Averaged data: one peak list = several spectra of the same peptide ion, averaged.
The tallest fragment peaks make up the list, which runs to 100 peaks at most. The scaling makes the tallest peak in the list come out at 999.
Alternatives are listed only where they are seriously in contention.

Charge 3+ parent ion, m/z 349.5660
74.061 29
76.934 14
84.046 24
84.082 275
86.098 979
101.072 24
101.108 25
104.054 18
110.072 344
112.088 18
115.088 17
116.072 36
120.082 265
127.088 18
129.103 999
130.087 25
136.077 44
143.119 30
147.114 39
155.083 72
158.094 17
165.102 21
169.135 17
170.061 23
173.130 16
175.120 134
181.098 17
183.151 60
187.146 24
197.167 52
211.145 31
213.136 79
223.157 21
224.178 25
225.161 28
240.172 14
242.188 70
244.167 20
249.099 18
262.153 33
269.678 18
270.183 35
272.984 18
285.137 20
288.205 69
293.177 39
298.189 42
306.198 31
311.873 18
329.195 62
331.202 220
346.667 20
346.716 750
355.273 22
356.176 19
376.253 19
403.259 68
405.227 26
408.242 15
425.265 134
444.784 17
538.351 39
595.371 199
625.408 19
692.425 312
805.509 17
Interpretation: LKLPGIHLR (confident)
PTMs: none | Calculated mass: 1045.6760 Da | Matched intensity: 63% | Source protein: Peptidoglycan D,D-transpeptidase FtsI (ftsI, P0AD68) | Position in protein: 154-162
Matched peaks:
84.082 imm K-NH3
86.098 imm L/I
101.108 imm K
110.072 imm H
112.088 imm R-NH3
127.088 internal-PG-CO
155.083 internal-PG
158.094 y1-NH3
169.135 b3-H2O²⁺
175.120 y1
183.151 internal-LP-CO
211.145 internal-LP
213.136 y3²⁺
224.178 b2-H2O
225.161 b2-NH3
242.188 b2
269.678 y4²⁺
288.205 y2
298.189 y5²⁺
311.873 y8³⁺
346.716 y6²⁺
355.273 b3
403.259 y7²⁺
405.227 internal-PGIH
408.242 y3-NH3
425.265 y3
538.351 y4
595.371 y5
692.425 y6
805.509 y7

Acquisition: The analysed material came from Escherichia coli. MS/MS fragmentation: HCD.